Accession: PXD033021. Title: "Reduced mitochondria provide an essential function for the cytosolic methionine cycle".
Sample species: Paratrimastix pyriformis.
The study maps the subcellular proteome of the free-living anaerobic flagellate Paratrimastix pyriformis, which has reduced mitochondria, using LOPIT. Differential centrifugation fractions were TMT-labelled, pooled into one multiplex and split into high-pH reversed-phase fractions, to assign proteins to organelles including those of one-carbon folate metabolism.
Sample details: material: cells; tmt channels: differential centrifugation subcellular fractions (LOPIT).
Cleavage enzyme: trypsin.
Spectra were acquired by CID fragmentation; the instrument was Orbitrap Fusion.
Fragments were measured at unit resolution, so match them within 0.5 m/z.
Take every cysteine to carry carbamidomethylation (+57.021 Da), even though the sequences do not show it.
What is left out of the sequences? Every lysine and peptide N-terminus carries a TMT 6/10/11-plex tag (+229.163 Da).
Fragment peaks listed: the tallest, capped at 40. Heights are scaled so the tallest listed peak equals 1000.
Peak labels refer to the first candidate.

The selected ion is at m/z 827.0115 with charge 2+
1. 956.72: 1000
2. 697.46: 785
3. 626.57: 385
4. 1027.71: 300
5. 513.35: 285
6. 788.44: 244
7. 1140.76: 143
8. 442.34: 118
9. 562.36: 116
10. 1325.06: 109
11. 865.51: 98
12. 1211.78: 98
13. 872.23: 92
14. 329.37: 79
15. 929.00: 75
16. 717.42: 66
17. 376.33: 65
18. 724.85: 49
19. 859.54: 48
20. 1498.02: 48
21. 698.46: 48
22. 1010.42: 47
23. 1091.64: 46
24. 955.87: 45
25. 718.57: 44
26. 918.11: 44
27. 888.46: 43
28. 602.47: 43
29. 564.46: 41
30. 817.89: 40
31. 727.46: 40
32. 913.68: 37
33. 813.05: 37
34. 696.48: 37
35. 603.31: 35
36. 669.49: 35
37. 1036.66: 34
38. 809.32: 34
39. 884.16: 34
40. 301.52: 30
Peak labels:
m/z 956.72: y6
m/z 697.46: b5
m/z 626.57: b4
m/z 1027.71: y7
m/z 513.35: b3
m/z 788.44: y4
m/z 1140.76: y8
m/z 442.34: b2
m/z 562.36: y2
m/z 1325.06: y10
m/z 865.51: b7
m/z 1211.78: y9
m/z 329.37: b1
m/z 376.33: y1
m/z 859.54: y5
m/z 698.46: b5 M+1
m/z 1091.64: b9
m/z 669.49: a5
Sequence: VLALAPAPQ(deam)WK - almost certain
Chemical formula: C74[13C]8H131N15[15N]2O18
Cleavages seen: 9 of 10
Neutral mass: 1652.008 Da